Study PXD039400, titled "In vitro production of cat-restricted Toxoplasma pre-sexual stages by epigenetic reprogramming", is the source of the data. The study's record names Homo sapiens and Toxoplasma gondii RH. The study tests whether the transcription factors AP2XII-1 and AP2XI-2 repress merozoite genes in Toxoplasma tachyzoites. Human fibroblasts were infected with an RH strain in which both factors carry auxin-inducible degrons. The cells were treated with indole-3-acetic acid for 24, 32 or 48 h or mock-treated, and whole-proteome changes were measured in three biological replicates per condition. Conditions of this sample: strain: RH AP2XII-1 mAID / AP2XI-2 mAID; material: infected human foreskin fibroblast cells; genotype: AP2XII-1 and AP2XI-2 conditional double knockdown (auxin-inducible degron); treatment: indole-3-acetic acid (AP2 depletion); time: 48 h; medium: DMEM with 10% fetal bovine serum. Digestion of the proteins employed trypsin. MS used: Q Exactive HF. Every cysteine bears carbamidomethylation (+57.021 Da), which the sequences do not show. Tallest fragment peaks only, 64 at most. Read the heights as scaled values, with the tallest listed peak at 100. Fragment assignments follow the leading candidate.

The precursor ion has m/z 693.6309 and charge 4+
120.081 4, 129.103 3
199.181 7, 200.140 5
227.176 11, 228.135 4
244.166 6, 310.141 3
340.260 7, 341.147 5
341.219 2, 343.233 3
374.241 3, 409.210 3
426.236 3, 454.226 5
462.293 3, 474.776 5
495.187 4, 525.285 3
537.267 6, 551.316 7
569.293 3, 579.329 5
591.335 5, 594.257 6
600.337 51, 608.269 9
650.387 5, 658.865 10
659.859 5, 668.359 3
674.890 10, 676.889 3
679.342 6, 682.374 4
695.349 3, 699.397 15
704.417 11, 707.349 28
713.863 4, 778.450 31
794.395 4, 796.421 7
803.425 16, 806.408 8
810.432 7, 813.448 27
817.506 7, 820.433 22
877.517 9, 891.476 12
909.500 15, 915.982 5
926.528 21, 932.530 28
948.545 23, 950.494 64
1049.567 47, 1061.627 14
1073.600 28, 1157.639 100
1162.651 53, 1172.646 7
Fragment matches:
ion	m/z
imm(F)	120.081
y1-H2O	129.103
internal PPD	310.141
internal PQD	341.147
internal PPDV	409.210
internal PQDI	454.226
y4	462.293
b9²⁺	474.776
internal PPDVQ	537.267
b5	551.316
y10²⁺	579.329
y5	591.335
b6	650.387
b13-H2O²⁺	674.890
y6	704.417
b7	778.450
y7	817.506
b8	877.517
y8	932.530
b9	948.545
b10	1061.627
y10	1157.639
Possible peptides:
#1 KLPPDVQVALFSATM(+15.99)PQDILELTTK, almost certain, 99%
PTMs: oxidation on M15
Theoretical neutral mass: 2770.4827 Da
Precursor error: +4.3 ppm
Matched intensity: 34%
Bond coverage: 12 of 24
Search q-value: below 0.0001
Measured neutral mass: 2770.494 Da
Order taken from the database: K1-D5, F11-M15, P16-Q17, L22-K25
Another precursor seems to contribute: NLISPDLGVVFLNVPENLK/3 at m/z 694.39, with b2 228.135, b3 341.219, y3 374.241, y5 600.337, b8 810.432, y7 813.448, b9 909.500, y8 926.528, y9 1073.600